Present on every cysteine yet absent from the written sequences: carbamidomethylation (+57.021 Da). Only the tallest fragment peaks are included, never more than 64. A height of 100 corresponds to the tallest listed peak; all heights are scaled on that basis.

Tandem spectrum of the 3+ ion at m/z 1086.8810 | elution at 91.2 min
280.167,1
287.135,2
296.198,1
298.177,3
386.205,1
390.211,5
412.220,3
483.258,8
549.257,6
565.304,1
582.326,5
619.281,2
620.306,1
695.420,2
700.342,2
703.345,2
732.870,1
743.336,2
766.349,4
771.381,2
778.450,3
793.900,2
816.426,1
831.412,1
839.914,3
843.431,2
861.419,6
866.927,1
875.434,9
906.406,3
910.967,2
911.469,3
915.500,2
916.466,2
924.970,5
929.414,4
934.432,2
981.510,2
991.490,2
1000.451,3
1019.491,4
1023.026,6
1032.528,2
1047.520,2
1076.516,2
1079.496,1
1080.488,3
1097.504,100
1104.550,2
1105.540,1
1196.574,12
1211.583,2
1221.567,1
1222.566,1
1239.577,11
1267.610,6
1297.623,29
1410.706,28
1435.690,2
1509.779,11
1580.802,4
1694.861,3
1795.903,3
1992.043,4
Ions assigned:
| m/z | ion |
|---|---|
| 390.211 | y3 |
| 619.281 | y5 |
| 766.349 | y6 |
| 929.414 | y7 |
| 1000.451 | y8 |
| 1097.504 | y9 |
| 549.257 | y9²⁺ |
| 1196.574 | y10 |
| 1297.623 | y11 |
| 1410.706 | y12 |
| 1509.779 | y13 |
| 1580.802 | y14 |
| 1694.861 | y15 |
| 1795.903 | y16 |
| 1992.043 | y18 |
| 700.342 | b6 |
| 771.381 | b7 |
| 934.432 | b8 |
| 1047.520 | b9 |
| 1104.550 | b10 |
| 1267.610 | b11 |
| 839.914 | b15²⁺ |
| 875.434 | b16²⁺ |
| 924.970 | b17²⁺ |
| 981.510 | b18²⁺ |
| 1079.496 | y9-H2O |
| 1080.488 | y9-NH3 |
| 866.927 | b16-NH3²⁺ |
| 1023.026 | b19-H2O²⁺ |
| 280.167 | int PVT-H2O |
| 287.135 | int TNA |
| 298.177 | int PVT |
| 386.205 | int VTNA |
| 412.220 | int PVTN |
| 483.258 | int PVTNA |
| 582.326 | int PVTNAV |
Top candidate: M[+15.9949]KE[-18.0106]IAEAYLGYPVTNAVITVPAYFNDSQR
Posterior probability: 45%
Alternative assignments: M[+15.9949]KEIAE[-18.0106]AYLGYPVTNAVITVPAYFNDSQR [45%]
Localization is not certain.
Neutral mass: 3257.621 Da

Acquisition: organism=Homo sapiens. Anti-Flag immunoprecipitation of overexpressed Flag-RIPK1 from HEK293T cells, SDS-PAGE, gel band excision, reduction/alkylation, in-gel trypsin digestion; nanoLC (EASY-nLC 1000, C18, 60 min) on Orbitrap Fusion, data-dependent acquisition. Sample details: strain: HEK293T; material: cells; genotype: overexpression of Flag-tagged human RIPK1; treatment: anti-Flag pull-down of Flag-RIPK1; extract: anti-Flag immunoprecipitate, in-gel tryptic digest. Digest: trypsin. Data were collected with HCD fragmentation on Orbitrap Fusion.